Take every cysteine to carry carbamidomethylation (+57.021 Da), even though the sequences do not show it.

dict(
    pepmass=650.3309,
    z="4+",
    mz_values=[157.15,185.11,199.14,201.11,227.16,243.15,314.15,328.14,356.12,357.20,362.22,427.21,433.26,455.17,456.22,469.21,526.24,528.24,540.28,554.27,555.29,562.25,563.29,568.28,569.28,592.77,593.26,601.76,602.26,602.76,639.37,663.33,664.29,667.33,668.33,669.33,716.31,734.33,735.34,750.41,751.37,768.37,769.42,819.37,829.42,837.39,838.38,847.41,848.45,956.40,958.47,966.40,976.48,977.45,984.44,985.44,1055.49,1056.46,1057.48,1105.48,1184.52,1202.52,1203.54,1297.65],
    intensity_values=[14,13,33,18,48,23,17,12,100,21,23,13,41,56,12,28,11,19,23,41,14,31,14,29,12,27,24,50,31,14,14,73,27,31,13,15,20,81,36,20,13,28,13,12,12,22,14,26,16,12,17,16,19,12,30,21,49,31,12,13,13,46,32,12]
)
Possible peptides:
1. VPEEVITSEALEVPEELATEASQK: 0.98
Theoretical neutral mass: 2597.2960 Da; Matched intensity: 65%; Bonds covered: 16 of 23; Species: Trichodesmium erythraeum; Precursor neutral mass: 2597.294 Da
Annotation: {"734.33": "y7", "663.33": "y6", "455.17": "b4", "601.76": "y11^2", "1055.49": "b10", "1202.52": "y11", "554.27": "b5", "433.26": "y4", "735.34": "y7 isotope", "1203.54": "y11 isotope", "667.33": "b6", "562.25": "y5", "1056.46": "b10 isotope", "984.44": "b9", "768.37": "b7", "664.29": "y6 isotope", "847.41": "y8", "362.22": "y3", "837.39": "b8-H2O", "985.44": "b9 isotope", "750.41": "b7-H2O", "716.31": "y7-H2O or y13^2", "976.48": "y9", "958.47": "y9-H2O", "848.45": "y8 isotope", "966.40": "y18^2 or b9-H2O", "838.38": "b8-H2O isotope", "639.37": "a6", "555.29": "b5 isotope", "563.29": "y5 isotope", "769.42": "b7 isotope", "427.21": "a4", "1184.52": "y11-H2O", "1105.48": "y10", "668.33": "b6 isotope", "977.45": "y9 isotope", "829.42": "y8-H2O", "456.22": "b4 isotope", "1297.65": "b12", "526.24": "a5"}

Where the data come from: The specimen is from Trichodesmium erythraeum IMS101. The sample: strain: IMS101. Digested with trypsin. The instrument was Orbitrap Fusion. Fragment tolerance: 0.5 m/z.